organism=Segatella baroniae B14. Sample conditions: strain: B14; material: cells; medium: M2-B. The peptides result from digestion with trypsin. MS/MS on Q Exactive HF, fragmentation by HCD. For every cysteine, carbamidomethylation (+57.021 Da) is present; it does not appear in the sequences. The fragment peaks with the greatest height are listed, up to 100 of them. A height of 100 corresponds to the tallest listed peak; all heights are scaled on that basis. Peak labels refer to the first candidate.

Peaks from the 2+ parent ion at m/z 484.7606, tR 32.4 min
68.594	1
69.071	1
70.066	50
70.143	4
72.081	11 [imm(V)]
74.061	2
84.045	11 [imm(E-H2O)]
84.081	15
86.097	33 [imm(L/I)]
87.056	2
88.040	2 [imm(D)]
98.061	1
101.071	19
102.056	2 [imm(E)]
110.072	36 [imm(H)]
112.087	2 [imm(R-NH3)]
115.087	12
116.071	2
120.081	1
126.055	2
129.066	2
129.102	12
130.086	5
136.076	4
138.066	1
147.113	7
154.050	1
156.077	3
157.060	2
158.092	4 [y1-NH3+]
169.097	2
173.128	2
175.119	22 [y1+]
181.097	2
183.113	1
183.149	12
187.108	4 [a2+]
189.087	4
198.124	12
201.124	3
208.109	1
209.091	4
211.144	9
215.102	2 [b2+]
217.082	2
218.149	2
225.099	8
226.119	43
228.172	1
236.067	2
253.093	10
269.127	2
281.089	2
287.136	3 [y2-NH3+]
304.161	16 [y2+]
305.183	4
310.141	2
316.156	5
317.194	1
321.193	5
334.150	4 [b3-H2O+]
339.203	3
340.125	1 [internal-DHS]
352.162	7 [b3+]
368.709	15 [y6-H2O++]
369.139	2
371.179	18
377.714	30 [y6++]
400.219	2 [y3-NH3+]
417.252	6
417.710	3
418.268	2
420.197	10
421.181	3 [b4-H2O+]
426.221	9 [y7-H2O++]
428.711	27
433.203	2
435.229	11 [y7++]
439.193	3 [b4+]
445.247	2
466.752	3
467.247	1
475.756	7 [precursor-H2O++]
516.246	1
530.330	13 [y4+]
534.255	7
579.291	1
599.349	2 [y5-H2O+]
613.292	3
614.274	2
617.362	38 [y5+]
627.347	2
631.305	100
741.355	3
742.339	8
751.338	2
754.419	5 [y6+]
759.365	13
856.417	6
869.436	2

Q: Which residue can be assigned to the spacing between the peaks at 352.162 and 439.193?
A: The gap is 87.031, which matches serine (S), residue mass 87.032.

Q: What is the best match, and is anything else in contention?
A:
* VDHSIIER (near certain, 99%)
Likely co-fragmented peptide: LPQPTEER, charge 2, m/z 485.25; its peaks: b2+ 211.14, b3+ 339.20, y3+ 433.20, y4+ 534.26, y5+ 631.31, y6+ 759.37, y7+ 856.42